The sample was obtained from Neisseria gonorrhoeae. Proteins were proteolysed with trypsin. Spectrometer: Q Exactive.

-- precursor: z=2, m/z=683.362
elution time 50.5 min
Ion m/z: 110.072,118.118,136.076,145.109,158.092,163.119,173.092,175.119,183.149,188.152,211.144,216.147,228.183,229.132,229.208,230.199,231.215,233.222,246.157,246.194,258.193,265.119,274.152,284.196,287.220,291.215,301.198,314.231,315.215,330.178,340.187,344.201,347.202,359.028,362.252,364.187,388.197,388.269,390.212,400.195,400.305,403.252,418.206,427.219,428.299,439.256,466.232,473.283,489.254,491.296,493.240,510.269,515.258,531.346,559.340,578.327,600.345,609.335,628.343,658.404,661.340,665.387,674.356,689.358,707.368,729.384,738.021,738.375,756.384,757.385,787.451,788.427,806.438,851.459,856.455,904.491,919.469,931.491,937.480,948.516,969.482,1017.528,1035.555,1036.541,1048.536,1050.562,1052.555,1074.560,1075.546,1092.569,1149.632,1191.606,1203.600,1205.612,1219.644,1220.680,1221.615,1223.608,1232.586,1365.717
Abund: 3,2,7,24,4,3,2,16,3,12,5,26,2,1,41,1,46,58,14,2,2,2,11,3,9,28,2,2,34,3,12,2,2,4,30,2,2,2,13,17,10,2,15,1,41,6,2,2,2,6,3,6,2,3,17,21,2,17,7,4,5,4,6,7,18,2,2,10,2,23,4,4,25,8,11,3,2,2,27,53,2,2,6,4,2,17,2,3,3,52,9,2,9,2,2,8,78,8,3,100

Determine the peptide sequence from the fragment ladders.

From precursor m/z 683.362 and charge 2+, the neutral mass comes to 1364.709 Da.

y series, read from the C-terminus, starting from water plus a proton (19.018):
y1 175.119: +156.101 = R
y2 246.157: +71.038 = A
y3 347.202: +101.045 = T
y4 510.269: +163.067 = Y
y5 609.335: +99.066 = V
y6 738.375: +129.040 = E
y7 851.459: +113.084 = L/I
y8 948.516: +97.057 = P
y9 1035.555: +87.039 = S
y10 1092.569: +57.014 = G
Final y -> MH+: 273.15 = E with the terminal +144.10

b ladder as read from the N-terminus, with a proton (1.007) as the base:
b1 274.152: +273.145 = E with the terminal +144.10
b3 418.206: +144.054 = possibly G + S
b4 515.258: +97.052 = P
b5 628.343: +113.085 = L/I
b6 757.385: +129.042 = E
b7 856.455: +99.070 = V
b ion 1191.606: +335.151 = an unresolved gap
The gap from the last b ion to the whole peptide (MH+, less water) is 156.10, which corresponds to R

Assigned peptide [iTRAQ4plex]-EGSPLEVYTAR, theoretical mass 1364.706 Da. The steps do not tell L from I, so the letters chosen there are not shown by the ladders.

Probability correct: 99%
Explained peaks: 136.08 -> imm Y; 145.11 -> tag ion; 158.09 -> y1-17; 175.12 -> y1; 229.13 -> y2-17; 246.16 -> y2; 274.15 -> b1; 330.18 -> y3-17; 340.19 -> int(PLE); 347.20 -> y3; 364.19 -> int(VYT); 390.21 -> a3; 400.20 -> b3-18; 418.21 -> b3; 427.22 -> int(SPLE); 439.26 -> int(PLEV); 493.24 -> y4-17; 510.27 -> y4; 515.26 -> b4; 600.35 -> a5; 609.34 -> y5; 628.34 -> b5; 674.36 -> precursor-18^2+; 738.38 -> y6; 757.39 -> b6; 851.46 -> y7; 856.46 -> b7; 931.49 -> y8-17; 948.52 -> y8; 1017.53 -> y9-18; 1035.56 -> y9; 1074.56 -> y10-18; 1075.55 -> y10-17; 1092.57 -> y10; 1191.61 -> b10; 1365.72 -> precursor
Probable co-eluting peptide: [iTRAQ4plex]-AVLMVESEAK[iTRAQ4plex]/2 at m/z 682.89, with 291.22 -> y1; 315.22 -> b2; 362.25 -> y2; 428.30 -> b3; 491.30 -> y3; 559.34 -> b4; 578.33 -> y4; 658.40 -> b5; 707.37 -> y5; 787.45 -> b6; 806.44 -> y6; 937.48 -> y7; 1050.56 -> y8; 1149.63 -> y9